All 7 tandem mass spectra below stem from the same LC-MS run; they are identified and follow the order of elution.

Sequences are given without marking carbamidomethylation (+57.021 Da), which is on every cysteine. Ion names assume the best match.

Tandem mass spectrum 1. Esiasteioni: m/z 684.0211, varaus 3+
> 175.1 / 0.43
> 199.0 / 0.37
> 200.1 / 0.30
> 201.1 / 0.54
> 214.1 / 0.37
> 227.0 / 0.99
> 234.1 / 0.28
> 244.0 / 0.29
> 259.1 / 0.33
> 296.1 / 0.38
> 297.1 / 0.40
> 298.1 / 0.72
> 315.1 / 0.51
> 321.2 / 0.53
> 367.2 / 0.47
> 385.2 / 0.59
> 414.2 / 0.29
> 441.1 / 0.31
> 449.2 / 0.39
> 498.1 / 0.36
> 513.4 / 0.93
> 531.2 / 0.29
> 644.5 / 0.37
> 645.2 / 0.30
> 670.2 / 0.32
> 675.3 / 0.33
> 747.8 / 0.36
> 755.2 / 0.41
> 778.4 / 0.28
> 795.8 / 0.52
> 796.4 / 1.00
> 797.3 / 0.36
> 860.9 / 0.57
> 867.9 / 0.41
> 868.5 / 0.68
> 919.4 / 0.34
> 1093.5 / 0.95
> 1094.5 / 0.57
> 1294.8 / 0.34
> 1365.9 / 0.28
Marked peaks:
mz,ion
214.1,b3
234.1,y2
297.1,b4-H2O
315.1,b4
321.2,y3
441.1,b6-H2O
449.2,y4
513.4,b12-H2O++
531.2,y16+++
747.8,y15++
796.4,y16++
867.9,y18++
1093.5,y11
1094.5,y11 M+1
First choice: GGVTGSPEASISGSKGDLKSSK selected as M+1
Match confidence: highly likely
Chemical formula: C84H145N25O34 | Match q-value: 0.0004 | Neutral mass: 2049.041 Da (M+1 peak) | Order not shown by the fragments: G1-V3, G5-S6, E8-I11, S12-L18, S21-K22

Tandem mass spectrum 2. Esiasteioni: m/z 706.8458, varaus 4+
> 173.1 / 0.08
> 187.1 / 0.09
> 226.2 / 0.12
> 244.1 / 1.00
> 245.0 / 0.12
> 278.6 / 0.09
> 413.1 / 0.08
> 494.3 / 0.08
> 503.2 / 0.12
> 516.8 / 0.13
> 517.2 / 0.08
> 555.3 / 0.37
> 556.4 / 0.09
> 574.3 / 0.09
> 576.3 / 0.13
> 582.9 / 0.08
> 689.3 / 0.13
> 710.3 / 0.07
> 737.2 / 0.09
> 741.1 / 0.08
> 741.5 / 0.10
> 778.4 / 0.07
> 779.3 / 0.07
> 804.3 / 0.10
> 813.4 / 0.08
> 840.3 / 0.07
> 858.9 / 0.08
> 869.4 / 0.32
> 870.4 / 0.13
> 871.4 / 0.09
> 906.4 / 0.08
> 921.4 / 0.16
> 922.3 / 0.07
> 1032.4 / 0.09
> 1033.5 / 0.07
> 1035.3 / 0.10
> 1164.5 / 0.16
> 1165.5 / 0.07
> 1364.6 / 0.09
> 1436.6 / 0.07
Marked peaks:
mz,ion
226.2,y2-H2O
244.1,y2
413.1,b3
516.8,b9++
517.2,y5
582.9,y11++
689.3,y7
804.3,y15++
840.3,y16++
869.4,b8
870.4,b8 M+1
1032.4,b9
1033.5,b9 M+1
1035.3,y19++
1164.5,y11
1165.5,y11 M+1
First choice: FKHLATGNYLAAEENPSYKGDASDPK selected as M+1
Match confidence: highly likely
Chemical formula: C125H187N33O42 | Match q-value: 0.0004 | Neutral mass: 2823.354 Da (M+1 peak) | Order not shown by the fragments: F1-H3, L4-G7, A12-N15, P16-K19, G20-D21, A22-D24, P25-K26

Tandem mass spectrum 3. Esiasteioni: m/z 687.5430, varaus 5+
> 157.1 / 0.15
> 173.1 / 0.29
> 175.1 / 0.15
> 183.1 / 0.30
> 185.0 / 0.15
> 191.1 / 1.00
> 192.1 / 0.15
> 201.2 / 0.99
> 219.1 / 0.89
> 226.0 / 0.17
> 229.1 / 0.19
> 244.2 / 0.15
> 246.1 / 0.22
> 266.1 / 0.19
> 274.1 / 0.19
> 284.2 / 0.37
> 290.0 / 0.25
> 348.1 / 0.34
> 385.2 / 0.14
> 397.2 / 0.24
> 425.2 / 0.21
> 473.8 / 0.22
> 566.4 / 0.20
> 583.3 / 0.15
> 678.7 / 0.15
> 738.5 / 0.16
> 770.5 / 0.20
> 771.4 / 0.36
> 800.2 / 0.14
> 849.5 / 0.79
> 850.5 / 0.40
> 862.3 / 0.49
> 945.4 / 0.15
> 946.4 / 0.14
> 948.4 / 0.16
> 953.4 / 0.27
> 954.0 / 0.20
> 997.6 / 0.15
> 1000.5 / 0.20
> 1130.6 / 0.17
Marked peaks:
mz,ion
191.1,a2
201.2,b2-H2O
219.1,b2
266.1,y2-H2O
284.2,y2
348.1,b3
397.2,y3
425.2,y8++ or b7++
849.5,y8
850.5,y8 M+1
862.3,y24+++ or b23+++
948.4,y18++
953.4,y26+++
1130.6,y11-H2O
First choice: FAEVECLAESHQHLSKESMAGNKPANAVLHK selected as M+1
Match confidence: highly likely
Chemical formula: C147H234N44O47S2 | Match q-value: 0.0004 | Neutral mass: 3432.679 Da (M+1 peak) | Order not shown by the fragments: F1-A2, V4-E5, C6-H13, L14-K23, P24-V28, H30-K31

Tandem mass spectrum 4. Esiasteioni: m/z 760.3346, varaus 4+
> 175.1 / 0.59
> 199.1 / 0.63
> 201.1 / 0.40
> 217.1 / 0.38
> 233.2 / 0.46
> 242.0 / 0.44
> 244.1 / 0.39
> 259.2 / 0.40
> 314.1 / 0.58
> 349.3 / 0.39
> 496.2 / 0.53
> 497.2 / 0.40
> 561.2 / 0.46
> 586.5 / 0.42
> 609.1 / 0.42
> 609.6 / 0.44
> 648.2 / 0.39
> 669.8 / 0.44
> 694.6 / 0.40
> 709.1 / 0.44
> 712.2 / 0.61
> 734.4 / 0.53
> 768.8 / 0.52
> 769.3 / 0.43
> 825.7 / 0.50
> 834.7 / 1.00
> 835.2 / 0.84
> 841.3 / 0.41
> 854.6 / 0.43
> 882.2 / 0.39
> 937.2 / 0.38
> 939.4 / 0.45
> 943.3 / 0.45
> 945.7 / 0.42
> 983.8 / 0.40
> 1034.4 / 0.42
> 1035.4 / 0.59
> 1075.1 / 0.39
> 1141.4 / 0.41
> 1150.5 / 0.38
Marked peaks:
mz,ion
349.3,y3
496.2,y4
609.6,y5
834.7,b15++
854.6,y8
1034.4,b9
1141.4,y11
First choice: RKDSSEESDSSEESDIDSEASSALFMAK selected as M+1
Match confidence: highly likely
Chemical formula: C121H193N33O56S | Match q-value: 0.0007 | Neutral mass: 3037.309 Da (M+1 peak) | Order not shown by the fragments: R1-D9, S10-D15, I16-D17, S18-A20, S21-A23, M26-K28

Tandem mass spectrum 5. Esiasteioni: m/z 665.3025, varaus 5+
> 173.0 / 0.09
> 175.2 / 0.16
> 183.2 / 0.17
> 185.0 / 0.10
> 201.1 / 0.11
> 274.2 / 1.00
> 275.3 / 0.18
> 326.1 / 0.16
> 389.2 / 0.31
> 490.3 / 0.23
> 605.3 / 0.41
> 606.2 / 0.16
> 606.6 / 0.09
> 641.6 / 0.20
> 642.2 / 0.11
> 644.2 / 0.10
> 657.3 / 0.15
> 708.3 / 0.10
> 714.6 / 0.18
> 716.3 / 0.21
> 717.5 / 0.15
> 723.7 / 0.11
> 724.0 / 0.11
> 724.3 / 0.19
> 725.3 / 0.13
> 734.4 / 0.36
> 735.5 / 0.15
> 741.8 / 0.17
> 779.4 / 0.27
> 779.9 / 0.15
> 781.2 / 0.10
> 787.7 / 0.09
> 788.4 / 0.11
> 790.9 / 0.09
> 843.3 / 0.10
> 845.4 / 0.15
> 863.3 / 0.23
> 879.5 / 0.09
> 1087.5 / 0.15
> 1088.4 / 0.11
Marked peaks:
mz,ion
175.2,y1
274.2,y2
389.2,y3
490.3,y4
605.3,y5
606.2,y5 M+1
641.6,b12++
657.3,b6
716.3,y6-H2O
724.0,b20+++
734.4,y6
735.5,y6 M+1
779.4,b14++
788.4,b7
843.3,b15++
845.4,b8 or y7-H2O
863.3,y7 or b24+++
1087.5,b10
1088.4,b10 M+1
First choice: ERAGQDMGLEHGFEKPLDSAMSAEEDTDVR selected as M+2
Match confidence: almost certain
Chemical formula: C136H214N40O53S2 | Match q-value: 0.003 | Neutral mass: 3321.476 Da (M+2 peak) | Order not shown by the fragments: E1-D6, G8-E10, H11-G12, F13-E14, P16-A20, M21-E24

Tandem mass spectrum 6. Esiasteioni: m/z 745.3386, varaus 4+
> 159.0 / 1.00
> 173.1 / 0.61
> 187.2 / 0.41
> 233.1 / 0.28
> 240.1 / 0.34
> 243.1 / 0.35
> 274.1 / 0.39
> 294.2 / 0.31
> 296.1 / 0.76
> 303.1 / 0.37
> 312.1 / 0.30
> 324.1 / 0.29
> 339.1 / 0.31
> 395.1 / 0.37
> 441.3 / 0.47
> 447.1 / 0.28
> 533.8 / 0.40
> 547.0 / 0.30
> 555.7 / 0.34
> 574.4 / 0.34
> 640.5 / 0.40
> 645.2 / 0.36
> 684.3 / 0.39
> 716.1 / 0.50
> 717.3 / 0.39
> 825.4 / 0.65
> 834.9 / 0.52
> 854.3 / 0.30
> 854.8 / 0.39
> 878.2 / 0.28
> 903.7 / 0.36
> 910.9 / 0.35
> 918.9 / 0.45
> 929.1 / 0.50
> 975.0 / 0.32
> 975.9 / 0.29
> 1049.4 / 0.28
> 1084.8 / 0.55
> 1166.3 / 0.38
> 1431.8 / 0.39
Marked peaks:
mz,ion
159.0,b2
294.2,y2
441.3,y3
640.5,y5
716.1,y11++
854.3,y13++
918.9,y14++
975.0,y15++
First choice: TGESLCYAFIEFEKEEDCEKAFFK selected as M+1
Match confidence: highly likely
Chemical formula: C134H193N29O44S2 | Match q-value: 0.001 | Neutral mass: 2977.325 Da (M+1 peak) | Order not shown by the fragments: T1-G2, E3-F9, F12-E13, K14-E19, K20-A21, F23-K24

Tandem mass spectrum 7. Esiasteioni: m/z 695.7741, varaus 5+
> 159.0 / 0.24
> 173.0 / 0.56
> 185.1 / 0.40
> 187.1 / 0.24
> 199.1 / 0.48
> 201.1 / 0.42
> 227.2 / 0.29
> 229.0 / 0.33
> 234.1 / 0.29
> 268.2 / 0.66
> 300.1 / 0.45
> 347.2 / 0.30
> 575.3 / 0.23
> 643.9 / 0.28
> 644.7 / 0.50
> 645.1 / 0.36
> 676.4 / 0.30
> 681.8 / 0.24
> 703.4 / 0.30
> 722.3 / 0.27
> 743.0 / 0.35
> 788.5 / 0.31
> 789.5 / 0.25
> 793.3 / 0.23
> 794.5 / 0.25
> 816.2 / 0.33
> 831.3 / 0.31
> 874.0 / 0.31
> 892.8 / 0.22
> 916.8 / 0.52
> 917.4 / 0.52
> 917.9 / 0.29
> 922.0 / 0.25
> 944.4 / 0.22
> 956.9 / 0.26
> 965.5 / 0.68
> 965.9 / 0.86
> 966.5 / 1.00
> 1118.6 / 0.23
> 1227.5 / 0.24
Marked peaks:
mz,ion
173.0,b2
234.1,y2
347.2,y3
575.3,y5
681.8,y18+++
703.4,y6
874.0,y15++
916.8,y16++
956.9,y17-NH3++ or y17-H2O++
965.9,y17++
First choice: ATILDLSCNKLTTLPSDFCGLTHLVKLDLSK selected as M+1
Match confidence: highly likely
Chemical formula: C153H257N39O48S2 | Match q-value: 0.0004 | Neutral mass: 3473.834 Da (M+1 peak) | Order not shown by the fragments: A1-T2, I3-T13, D17-V25, L27-D28, S30-K31

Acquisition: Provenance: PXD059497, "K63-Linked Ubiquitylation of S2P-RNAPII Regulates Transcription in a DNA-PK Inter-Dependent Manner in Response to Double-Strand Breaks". The sample was prepared from Homo sapiens. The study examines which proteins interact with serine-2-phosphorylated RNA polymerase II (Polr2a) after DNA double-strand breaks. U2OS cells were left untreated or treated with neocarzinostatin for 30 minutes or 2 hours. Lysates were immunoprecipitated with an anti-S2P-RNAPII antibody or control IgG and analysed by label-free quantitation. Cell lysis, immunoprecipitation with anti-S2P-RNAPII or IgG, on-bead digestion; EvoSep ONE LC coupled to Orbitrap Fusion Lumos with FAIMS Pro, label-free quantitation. Conditions of this sample: strain: U2OS; material: cell lysate immunoprecipitate; treatment: neocarzinostatin; time: 30 min; antibody: S2P-RNAPII; extract: immunoprecipitation, on-bead digestion. Digest: trypsin. Measured on Orbitrap Fusion Lumos (HCD). Expect fragment mass errors of up to 0.5 m/z.